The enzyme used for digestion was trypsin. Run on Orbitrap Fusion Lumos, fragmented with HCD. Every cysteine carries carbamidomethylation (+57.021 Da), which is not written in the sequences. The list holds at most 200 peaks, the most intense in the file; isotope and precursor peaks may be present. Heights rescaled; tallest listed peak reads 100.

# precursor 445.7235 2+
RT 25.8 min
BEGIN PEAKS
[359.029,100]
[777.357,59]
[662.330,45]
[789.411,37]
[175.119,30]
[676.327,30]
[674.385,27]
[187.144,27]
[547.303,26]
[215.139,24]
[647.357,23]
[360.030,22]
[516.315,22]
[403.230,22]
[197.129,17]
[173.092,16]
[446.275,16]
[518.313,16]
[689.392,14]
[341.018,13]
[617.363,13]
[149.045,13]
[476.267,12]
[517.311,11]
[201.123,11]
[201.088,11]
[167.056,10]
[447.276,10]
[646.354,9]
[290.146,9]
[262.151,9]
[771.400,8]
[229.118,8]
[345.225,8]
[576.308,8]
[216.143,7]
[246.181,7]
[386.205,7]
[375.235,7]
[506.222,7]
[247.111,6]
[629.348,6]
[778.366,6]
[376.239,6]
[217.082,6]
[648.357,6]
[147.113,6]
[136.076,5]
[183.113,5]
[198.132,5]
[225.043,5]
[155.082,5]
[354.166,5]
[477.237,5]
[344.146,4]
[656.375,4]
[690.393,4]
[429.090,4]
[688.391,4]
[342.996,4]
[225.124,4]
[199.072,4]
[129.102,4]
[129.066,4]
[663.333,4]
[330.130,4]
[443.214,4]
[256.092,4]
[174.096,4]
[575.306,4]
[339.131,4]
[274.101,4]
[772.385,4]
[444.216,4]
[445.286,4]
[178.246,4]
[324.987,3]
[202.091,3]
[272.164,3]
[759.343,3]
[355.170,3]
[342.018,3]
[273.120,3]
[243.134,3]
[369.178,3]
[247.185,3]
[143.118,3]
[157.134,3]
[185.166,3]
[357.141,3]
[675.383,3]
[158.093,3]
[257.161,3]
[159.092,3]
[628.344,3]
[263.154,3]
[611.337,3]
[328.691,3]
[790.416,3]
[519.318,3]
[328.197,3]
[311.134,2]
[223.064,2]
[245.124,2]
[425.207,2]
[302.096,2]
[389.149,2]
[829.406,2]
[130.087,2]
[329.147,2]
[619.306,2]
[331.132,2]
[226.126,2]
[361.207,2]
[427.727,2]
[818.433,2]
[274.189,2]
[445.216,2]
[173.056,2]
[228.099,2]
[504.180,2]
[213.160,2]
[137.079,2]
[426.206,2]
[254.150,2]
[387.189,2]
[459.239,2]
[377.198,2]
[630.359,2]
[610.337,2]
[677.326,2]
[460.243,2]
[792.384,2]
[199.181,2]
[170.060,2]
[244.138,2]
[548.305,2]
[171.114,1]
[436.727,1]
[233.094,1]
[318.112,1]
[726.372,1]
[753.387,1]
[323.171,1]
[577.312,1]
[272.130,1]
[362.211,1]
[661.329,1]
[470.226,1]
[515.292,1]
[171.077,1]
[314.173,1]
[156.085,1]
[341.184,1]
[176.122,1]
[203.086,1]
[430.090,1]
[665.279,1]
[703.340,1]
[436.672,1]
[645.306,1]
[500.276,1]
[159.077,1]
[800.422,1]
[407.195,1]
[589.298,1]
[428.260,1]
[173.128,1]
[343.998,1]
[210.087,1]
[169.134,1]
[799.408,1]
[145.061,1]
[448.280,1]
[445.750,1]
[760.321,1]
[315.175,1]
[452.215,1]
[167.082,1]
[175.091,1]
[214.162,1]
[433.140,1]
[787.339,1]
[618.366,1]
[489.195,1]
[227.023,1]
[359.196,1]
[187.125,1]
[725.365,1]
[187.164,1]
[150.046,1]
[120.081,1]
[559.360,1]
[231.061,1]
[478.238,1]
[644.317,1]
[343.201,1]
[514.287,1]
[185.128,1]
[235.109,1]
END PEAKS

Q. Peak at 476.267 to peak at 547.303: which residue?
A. Subtraction gives 71.036, which matches the residue mass of alanine (A) (71.037).

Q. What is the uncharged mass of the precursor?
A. Neutral mass: 889.432 Da; formula: (m/z − 1.00728) × 2.

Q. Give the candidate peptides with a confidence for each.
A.
1. IDDAMAVR, 0.99

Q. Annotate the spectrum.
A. 777.357: y7 | 662.330: y6 | 175.119: y1 | 547.303: y5 | 476.267: y4 | 201.123: a2 | 229.118: b2 | 345.225: y3 | 778.366: y7 13C | 344.146: b3 | 663.333: y6 13C | 759.343: y7-H2O | 158.093: y1-NH3 | 257.161: y2-NH3 | 328.197: y3-NH3 | 302.096: int DDA | 389.149: int DAMA | 274.189: y2 | 459.239: y4-NH3 | 548.305: y5 13C | 318.112: int DAM | 176.122: y1 13C | 645.306: y6-NH3 | 433.140: int DDAM | 644.317: y6-H2O

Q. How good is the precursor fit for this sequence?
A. That is an error of -0.3 ppm, since the calculated m/z is 445.7237.

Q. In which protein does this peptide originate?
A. Ribonuclease Y (rny, Q2RJJ4), residues 463 to 470 (not unique: other genes encoding it, 1).

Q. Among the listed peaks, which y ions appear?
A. y1, y2, y3, y4, y5, y6 and y7.